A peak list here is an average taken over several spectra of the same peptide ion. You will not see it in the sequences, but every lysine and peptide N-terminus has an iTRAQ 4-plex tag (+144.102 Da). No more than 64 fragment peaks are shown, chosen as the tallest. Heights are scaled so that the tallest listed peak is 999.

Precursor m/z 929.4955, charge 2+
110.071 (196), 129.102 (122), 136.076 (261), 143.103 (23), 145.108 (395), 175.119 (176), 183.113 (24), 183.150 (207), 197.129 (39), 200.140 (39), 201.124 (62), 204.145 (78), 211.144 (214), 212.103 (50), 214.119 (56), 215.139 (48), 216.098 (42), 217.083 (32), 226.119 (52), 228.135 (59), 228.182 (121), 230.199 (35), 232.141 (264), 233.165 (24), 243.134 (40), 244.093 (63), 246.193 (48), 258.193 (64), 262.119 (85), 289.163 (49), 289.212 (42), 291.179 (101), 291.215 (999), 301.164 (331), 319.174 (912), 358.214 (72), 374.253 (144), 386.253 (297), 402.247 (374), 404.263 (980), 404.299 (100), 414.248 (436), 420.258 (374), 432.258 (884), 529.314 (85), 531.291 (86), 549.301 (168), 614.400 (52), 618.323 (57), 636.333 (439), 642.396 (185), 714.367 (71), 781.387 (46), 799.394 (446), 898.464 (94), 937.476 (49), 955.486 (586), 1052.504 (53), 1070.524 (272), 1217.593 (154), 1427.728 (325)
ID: SSIPLFNGVYSEEK (confidence 99%)
Molecular formula: C79[13C]6H132N18[15N]2O26; Theoretical neutral mass: 1856.9764 Da; Share of listed intensity explained: 77%; Bonds covered: 12 of 13
Fragment matches:
136.076 → Y immonium
145.108 → cleaved tag
183.113 → int SI-H2O
183.150 → int IP-CO
201.124 → int SI
204.145 → a1
211.144 → int IP
217.083 → int SE
232.141 → b1
262.119 → int FN
291.179 → a2
291.215 → y1
301.164 → b2-H2O
319.174 → b2
358.214 → int PLF
402.247 → y2-H2O
404.263 → a3
414.248 → b3-H2O
420.258 → y2
432.258 → b3
529.314 → b4
531.291 → y3-H2O
549.301 → y3
614.400 → a5
618.323 → y4-H2O
636.333 → y4
642.396 → b5
781.387 → y5-H2O
799.394 → y5
898.464 → y6
937.476 → y7-H2O
955.486 → y7
1052.504 → y8-NH3

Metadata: organism=Plasmodium falciparum. Tandem mass spectra were obtained by HCD.